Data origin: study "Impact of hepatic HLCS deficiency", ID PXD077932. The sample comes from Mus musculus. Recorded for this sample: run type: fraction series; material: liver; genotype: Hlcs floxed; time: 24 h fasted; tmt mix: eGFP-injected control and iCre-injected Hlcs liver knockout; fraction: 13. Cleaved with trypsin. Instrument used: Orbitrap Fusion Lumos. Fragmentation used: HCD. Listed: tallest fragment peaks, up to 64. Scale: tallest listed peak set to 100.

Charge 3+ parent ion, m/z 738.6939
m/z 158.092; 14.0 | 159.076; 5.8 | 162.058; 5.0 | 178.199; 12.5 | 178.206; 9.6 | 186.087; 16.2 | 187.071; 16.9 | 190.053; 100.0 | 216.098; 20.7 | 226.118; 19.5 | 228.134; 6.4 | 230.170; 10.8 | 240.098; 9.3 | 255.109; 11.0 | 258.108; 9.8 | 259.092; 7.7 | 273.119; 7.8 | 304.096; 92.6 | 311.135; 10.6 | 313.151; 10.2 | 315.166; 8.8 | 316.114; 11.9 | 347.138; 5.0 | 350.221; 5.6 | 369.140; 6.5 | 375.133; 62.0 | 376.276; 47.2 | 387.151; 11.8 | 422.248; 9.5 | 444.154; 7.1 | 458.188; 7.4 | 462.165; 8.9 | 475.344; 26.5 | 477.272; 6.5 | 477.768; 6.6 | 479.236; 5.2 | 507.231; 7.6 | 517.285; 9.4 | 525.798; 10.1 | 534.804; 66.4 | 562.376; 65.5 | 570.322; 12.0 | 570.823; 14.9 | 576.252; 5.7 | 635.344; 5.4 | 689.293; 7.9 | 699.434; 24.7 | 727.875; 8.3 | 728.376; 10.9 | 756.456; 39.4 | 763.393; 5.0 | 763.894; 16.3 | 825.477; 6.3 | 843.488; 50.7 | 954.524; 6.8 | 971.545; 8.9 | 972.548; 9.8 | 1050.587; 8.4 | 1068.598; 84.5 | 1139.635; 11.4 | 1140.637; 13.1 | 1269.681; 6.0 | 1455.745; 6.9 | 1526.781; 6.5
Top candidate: [Acetyl]-M[Oxidation]NASQVAGEEAPQSGHSVK[TMT6plex]
Confidence in the match: 0.99
Other contenders: n/a
Calculated mass: 2213.0586 Da
Share of listed intensity explained: 92%
Bonds covered: 15 of 18
Protein match: Rho-related GTP-binding protein RhoD (Rhod, P97348)
Protein positions: 1-19
Species: Mus musculus
Observed mass: 2213.060 Da
Order not fixed by the main ion series: Q5-V6, G8-E10
Matched peaks: 158.092: NA-CO internal, 159.076: AS internal, 162.058: a1, 186.087: NA internal, 187.071: GE internal, 190.053: b1, 216.098: SQ internal, 226.118: PQ internal, 228.134: QV internal, 230.170: cleaved tag, 240.098: b2-CH4SO, 255.109: NAS-H2O internal, 258.108: AGE internal, 259.092: EE internal, 273.119: NAS internal, 304.096: b2, 311.135: b3-CH4SO, 313.151: PQS internal, 315.166: SQV internal, 316.114: GEE internal, 347.138: a3, 350.221: y4++, 375.133: b3, 376.276: y1, 387.151: AGEE internal, 422.248: y6++, 444.154: b4-H2O, 462.165: b4, 475.344: y2, 477.272: y7-H2O++, 477.768: y7-NH3++, 507.231: PQSGH internal, 525.798: y8-H2O++, 534.804: y8++, 562.376: y3, 570.322: y9++, 570.823: y9++ 13C, 689.293: b6, 699.434: y4, 727.875: y12++, 728.376: y12++ 13C, 756.456: y5, 763.393: y13++, 825.477: y6-H2O, 843.488: y6, 954.524: y7-NH3, 971.545: y7, 972.548: y7 13C, 1050.587: y8-H2O, 1068.598: y8, 1139.635: y9, 1140.637: y9 13C